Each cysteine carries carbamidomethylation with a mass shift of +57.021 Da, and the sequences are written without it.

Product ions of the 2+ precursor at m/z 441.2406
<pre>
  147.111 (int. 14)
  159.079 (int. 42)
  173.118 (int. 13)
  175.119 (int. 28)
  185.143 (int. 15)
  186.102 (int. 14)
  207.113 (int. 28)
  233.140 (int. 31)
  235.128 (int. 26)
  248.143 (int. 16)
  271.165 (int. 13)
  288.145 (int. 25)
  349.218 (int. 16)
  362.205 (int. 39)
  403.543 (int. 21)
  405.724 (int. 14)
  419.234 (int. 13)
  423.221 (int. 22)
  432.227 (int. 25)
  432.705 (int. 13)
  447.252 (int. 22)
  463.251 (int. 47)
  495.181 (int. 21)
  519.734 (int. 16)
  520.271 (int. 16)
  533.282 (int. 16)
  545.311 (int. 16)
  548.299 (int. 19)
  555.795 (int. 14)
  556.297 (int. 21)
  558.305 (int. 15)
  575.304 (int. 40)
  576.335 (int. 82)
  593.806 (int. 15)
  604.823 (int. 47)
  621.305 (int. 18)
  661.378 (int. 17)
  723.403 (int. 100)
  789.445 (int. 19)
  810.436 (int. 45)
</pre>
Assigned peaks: y1 147.111 | b2 159.079 | y6 2+ 362.205 | y7 2+ 405.724 | b4 419.234 | precursor-H2O 2+ 432.227 | y4 463.251 | b5 533.282 | y5 576.335 | y6 723.403 | y7 810.436
Possible identities:
1. ASFLNTTK (99%)
PTMs: none
Elemental formula: C39H64N10O13
Explained intensity: 42%
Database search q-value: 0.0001
Protein: Rab6 (TGME49_310460, A0A125YYB7)
Position in protein: 97-104
Precursor neutral mass: 880.467 Da

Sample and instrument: The sample material stems from Toxoplasma gondii ME49. Recorded for this sample: extract: streptavidin enrichment of biotinylated proteins, in-gel tryptic digest. Protein digestion was performed with trypsin.